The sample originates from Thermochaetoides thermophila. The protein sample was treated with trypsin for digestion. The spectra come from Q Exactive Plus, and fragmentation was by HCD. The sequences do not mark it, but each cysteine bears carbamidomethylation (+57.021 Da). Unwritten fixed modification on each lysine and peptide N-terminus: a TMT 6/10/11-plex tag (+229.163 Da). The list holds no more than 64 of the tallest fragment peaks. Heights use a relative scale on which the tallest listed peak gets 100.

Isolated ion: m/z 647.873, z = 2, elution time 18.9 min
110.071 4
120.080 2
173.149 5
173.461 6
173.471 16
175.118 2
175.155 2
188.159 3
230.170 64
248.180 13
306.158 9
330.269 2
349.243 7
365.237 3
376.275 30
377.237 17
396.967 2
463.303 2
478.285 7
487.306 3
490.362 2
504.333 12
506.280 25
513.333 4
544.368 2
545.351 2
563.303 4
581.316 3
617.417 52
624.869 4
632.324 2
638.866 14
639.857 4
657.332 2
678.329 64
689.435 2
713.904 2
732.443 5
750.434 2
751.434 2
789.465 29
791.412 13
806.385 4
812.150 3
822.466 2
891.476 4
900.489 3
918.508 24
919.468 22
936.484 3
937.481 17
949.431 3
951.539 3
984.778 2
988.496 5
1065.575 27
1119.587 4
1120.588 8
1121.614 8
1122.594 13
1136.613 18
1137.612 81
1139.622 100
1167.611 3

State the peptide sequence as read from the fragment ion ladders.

The precursor at m/z 647.873, charge 2+, has a neutral mass of 1293.731 Da.

y ions in order from the C-terminus, measured from water plus a proton (19.018):
y1 376.275: +357.257 = K(+229.16)
y2 504.333: +128.058 = Q
y3 617.417: +113.084 = L/I
y4 732.443: +115.026 = D
y5 789.465: +57.022 = G
y6 918.508: +129.043 = E
From: last y ion; to: whole peptide (MH+); difference: 376.23 = F with the terminal +229.16

b series from the N-terminal end, starting value H+ (1.007):
b1 377.237: +376.230 = F with the terminal +229.16
b2 506.280: +129.043 = E
b3 563.303: +57.023 = G
b4 678.329: +115.026 = D
b5 791.412: +113.083 = L/I
b6 919.468: +128.056 = Q
Difference between MH+ less water and the last b ion: 357.26 = K(+229.16)

We match the spectrum to FEGDLQK, calculated mass 1293.733 Da. The steps do not tell L from I, so the letters chosen there are not shown by the ladders.

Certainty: 0.99
Assigned peaks: 120.080 [Imm-F]; 230.170 [tag ion]; 349.243 [a1]; 376.275 [y1]; 377.237 [b1]; 478.285 [a2]; 487.306 [y2-NH3]; 504.333 [y2]; 506.280 [b2]; 563.303 [b3]; 617.417 [y3]; 638.866 [prec-H2O(2+)]; 678.329 [b4]; 732.443 [y4]; 789.465 [y5]; 791.412 [b5]; 891.476 [a6]; 900.489 [y6-H2O]; 918.508 [y6]; 919.468 [b6]